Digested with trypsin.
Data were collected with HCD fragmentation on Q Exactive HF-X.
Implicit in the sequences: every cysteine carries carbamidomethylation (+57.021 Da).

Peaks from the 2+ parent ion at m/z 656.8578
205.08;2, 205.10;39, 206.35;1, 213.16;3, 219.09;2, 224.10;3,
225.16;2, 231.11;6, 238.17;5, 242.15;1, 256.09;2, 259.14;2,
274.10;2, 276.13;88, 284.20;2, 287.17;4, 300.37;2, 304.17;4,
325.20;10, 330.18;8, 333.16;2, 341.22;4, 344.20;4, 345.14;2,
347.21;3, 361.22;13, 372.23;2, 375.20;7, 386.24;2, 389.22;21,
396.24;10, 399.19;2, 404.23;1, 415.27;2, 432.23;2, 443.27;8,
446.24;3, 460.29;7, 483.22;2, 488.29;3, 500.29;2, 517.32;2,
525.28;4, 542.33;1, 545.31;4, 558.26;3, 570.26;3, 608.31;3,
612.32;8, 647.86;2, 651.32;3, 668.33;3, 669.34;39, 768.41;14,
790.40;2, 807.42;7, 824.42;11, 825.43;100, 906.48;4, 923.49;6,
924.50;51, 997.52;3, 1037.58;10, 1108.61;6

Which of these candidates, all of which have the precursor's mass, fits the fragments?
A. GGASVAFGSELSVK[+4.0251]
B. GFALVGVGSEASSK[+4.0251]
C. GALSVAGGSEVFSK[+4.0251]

(B)

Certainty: very strong, 99%
Labelled peaks:
- 825.43: y9
- 276.13: b3
- 924.50: y10
- 669.34: y7
- 205.10: b2
- 389.22: b4
- 768.41: y8
- 361.22: a4
- 1037.58: y11
- 396.24: y4
- 325.20: y3
- 612.32: y6
- 460.29: a5
- 807.42: y9-H2O
- 1108.61: y12
- 238.17: y2
- 525.28: y5
- 341.22: ALVG internal
- 545.31: b6
- 906.48: y10-H2O
- 488.29: b5
- 213.16: LV internal
- 651.32: y7-H2O
- 345.14: GSEA internal
- 517.32: a6
- 256.09: GSE-H2O internal
- 284.20: ALV internal
- 274.10: GSE internal
- 647.86: prec-H2O^2